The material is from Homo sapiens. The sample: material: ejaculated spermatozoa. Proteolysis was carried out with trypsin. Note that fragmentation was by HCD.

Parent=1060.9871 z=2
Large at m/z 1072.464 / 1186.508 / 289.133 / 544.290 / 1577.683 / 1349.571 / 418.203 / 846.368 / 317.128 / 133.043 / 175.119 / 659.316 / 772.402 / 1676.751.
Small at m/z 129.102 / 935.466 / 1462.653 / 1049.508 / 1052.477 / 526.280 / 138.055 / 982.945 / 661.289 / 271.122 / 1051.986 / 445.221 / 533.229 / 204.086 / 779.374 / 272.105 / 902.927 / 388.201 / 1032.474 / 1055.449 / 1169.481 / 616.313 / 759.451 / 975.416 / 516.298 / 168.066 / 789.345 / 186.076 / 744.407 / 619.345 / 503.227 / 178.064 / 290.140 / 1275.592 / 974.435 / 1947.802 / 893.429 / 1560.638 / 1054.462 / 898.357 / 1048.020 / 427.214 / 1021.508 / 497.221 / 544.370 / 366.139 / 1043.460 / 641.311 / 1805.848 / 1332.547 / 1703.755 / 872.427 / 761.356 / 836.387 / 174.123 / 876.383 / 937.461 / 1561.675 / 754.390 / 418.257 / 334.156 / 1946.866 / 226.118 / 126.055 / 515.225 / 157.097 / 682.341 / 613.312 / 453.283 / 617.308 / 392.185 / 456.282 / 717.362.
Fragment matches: 175.119 y1 +R | 418.203 y3 +QD | 533.229 y4 +D | 661.289 y5 +Q | 789.345 y6 +Q | 846.368 y7 +G | 975.416 y8 +E | 1072.464 y9 +P | 1186.508 y10 +N | 1349.571 y11 +Y | 1462.653 y12 +L | 1577.683 y13 +D | 1676.751 y14 +V | 902.927 y15 2+ +K | 982.945 y16 2+ +C[Carbamidomethyl] | 1032.474 y17 2+ +V | 157.097 b2 +GV | 317.128 b3 +C[Carbamidomethyl] | 445.221 b4 +K | 544.290 b5 +V | 659.316 b6 +D | 772.402 b7 +L | 935.466 b8 +Y | 1049.508 b9 +N | 1275.592 b11 +PE | 1703.755 b15 | 1946.866 b17 +QD | 515.225 y4-H2O | 1054.462 y9-H2O | 1169.481 y10-NH3 | 1332.547 y11-NH3 | 974.435 y16-NH3 2+ | 427.214 b4-H2O | 526.280 b5-H2O | 641.311 b6-H2O | 754.390 b7-H2O | 129.102 a2 | 289.133 a3 | 516.298 a5 | 744.407 a7 | 1021.508 a9 | 1051.986 prec-H2O 2+ | 1052.477 prec-NH3 2+ | 388.201 int. VC[Carbamidomethyl]K | 392.185 int. DLY | 456.282 int. KVDL | 503.227 int. C[Carbamidomethyl]KVD | 133.043 imm C(cam)
Candidates, best first:
  GVC[Carbamidomethyl]KVDLYNPEGQQDQDR - 99%
Chemical formula: C87H137N27O33S; Share of listed intensity explained: 85%; Bond coverage: 16 of 17; Neutral mass: 2119.960 Da